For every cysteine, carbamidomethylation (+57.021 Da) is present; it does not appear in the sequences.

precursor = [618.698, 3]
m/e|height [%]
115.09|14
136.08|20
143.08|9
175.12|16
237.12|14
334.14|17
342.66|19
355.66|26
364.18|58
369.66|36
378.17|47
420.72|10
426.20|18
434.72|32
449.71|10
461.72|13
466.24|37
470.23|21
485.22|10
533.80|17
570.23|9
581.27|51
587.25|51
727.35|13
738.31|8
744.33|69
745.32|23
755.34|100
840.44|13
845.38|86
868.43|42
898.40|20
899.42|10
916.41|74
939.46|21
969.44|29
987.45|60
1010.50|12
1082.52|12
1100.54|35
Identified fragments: y1 175.12 | b2 143.08 | a2 115.09
Proposed peptide: AAVETKSPVILQVSKGAR (0.60); alternatively anything else (0.40)
Probable second peptide in the scan: NSDRNPALAATYDYQR (3+, m/z 618.96): y3 466.24 | y4 581.27 | b5 587.25 | y5 744.33 | b7 755.34 | y6 845.38 | b8 868.43 | y7 916.41 | b9 939.46 | y8 987.45 | b10 1010.50 | y9 1100.54

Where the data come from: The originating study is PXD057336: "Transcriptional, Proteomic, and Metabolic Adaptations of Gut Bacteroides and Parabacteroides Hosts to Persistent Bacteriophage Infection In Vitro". enzyme=trypsin. Which instrument and fragmentation? Orbitrap Exploris 480 and HCD.